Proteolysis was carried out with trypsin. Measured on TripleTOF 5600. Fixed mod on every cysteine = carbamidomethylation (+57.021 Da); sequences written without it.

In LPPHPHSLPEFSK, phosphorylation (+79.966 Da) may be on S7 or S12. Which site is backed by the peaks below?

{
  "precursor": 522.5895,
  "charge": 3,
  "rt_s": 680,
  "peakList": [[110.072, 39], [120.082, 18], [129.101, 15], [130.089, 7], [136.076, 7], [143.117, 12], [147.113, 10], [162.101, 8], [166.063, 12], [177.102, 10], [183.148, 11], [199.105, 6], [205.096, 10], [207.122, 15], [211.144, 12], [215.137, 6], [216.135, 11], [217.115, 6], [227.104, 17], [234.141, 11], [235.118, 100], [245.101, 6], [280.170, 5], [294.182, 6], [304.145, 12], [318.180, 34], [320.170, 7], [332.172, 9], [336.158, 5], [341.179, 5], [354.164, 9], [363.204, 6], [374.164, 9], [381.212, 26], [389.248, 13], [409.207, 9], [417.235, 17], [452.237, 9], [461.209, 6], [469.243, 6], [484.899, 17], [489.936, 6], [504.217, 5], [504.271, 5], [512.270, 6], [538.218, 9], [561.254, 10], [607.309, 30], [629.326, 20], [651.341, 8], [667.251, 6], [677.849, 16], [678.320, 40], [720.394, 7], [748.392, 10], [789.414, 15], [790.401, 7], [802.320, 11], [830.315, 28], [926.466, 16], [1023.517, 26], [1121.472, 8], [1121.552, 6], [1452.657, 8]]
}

A modification at S7 accounts for y2 at 234.141, y3 at 381.212 and y5 at 607.309, whereas one at S12 does not. The peptide is LPPHPHS(+79.97)LPEFSK, with the modification on S7.

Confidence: high, 99%
Matched peaks: 235.118: PH internal; 110.072: H immonium; 607.309: y5; 1023.517: y9-H3PO4; 381.212: y3; 629.326: y11-H3PO4^2; 120.082: F immonium; 227.104: PE internal; 926.466: y8-H3PO4; 677.849: y12-H3PO4^2; 207.122: PH-CO internal; 789.414: y7-H3PO4; 129.101: y1-H2O; 211.144: b2; 234.141: y2; 183.148: a2; 216.135: y2-H2O; 561.254: y9^2; 147.113: y1; 748.392: b7-H3PO4; 332.172: PPH internal; 1452.657: y12; 130.089: y1-NH3; 720.394: y6; 199.105: PE-CO internal; 217.115: y2-NH3; 363.204: y3-H2O; 489.936: precursor-H3PO4^3; 512.270: y9-H3PO4^2; 504.217: y8-NH3^2